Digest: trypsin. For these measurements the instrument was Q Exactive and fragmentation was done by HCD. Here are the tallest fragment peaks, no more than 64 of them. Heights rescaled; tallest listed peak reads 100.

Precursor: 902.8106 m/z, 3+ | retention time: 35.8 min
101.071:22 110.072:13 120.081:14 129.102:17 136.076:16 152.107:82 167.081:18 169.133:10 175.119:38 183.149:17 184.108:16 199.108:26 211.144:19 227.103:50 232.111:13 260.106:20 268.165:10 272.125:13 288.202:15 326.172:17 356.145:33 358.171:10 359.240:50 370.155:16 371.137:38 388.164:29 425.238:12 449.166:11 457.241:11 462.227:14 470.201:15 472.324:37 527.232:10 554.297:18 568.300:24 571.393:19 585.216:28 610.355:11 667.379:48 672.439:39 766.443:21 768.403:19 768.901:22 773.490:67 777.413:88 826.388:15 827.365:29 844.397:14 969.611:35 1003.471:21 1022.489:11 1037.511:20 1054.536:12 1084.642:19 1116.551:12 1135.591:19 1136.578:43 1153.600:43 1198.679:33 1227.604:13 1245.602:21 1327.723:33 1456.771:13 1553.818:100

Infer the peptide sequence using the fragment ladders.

The precursor at m/z 902.8106, charge 3+, has a neutral mass of 2705.410 Da.

Starting from water plus a proton (19.018), the y series reads from the C-terminus:
y1 175.119: +156.101 = R
y2 288.202: +113.083 = L/I
y3 359.240: +71.038 = A
y4 472.324: +113.084 = L/I
y5 571.393: +99.069 = V
y6 672.439: +101.046 = T
y7 773.490: +101.051 = T
y? 969.611: +196.121 = possibly P + V (order not shown)
y? 1084.642: +115.031 = D
y? 1198.679: +114.037 = N
y? 1327.723: +129.044 = E
y? 1456.771: +129.048 = E
y? 1553.818: +97.047 = P
Subtracting the last y ion from MH+: 1152.60 = an unassigned stretch

Reading the b ions from the N-terminus, with a proton (1.007) as the start:
b2 260.106: +259.099 = possibly C(+57.02) + V, or M + Q (order not shown)
b3 388.164: +128.058 = Q
b? 844.397: +456.233 = an unassigned stretch
b? 1054.536: +210.139 = possibly L/I + P (order not shown)
b? 1153.600: +99.064 = V

So far the sequence reads <gap 259.099>Q<gap 456.233><gap 210.139>VPEEND<gap 196.121>TTVLALR, with masses in place of the unread parts. L is written for L/I.

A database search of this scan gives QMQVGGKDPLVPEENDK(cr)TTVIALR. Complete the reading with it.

259.099 Da is QM, whose residues add up to 259.099.
456.233 Da is VGGKD, whose residues add up to 456.233.
210.139 Da is PL, whose residues add up to 210.137.
196.121 Da is K(cr), whose residues add up to 196.121.
The peptide's calculated mass is 2705.406 Da.

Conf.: 99%
Assigned peaks:
175.12,y1
288.20,y2
359.24,y3
472.32,y4
571.39,y5
672.44,y6
773.49,y7
969.61,y8
1084.64,y9
1198.68,y10
1327.72,y11
1456.77,y12
1553.82,y13
777.41,y13²⁺
260.11,b2
388.16,b3
844.40,b8
1054.54,b10
1153.60,b11
768.40,y13-H2O²⁺
768.90,y13-NH3²⁺
370.16,b3-H2O
371.14,b3-NH3
527.23,b5-NH3
826.39,b8-H2O
827.37,b8-NH3
462.23,b9-H2O²⁺
1037.51,b10-NH3
1135.59,b11-H2O
1136.58,b11-NH3
568.30,b11-H2O²⁺
101.07,a1
232.11,a2
183.15,int(PL-CO)
199.11,int(PE-CO)
211.14,int(PL)
227.10,int(PE)
326.17,int(DPL)
356.15,int(PEE)
358.17,int(GGKD)
425.24,int(DPLV)
585.22,int(PEEND)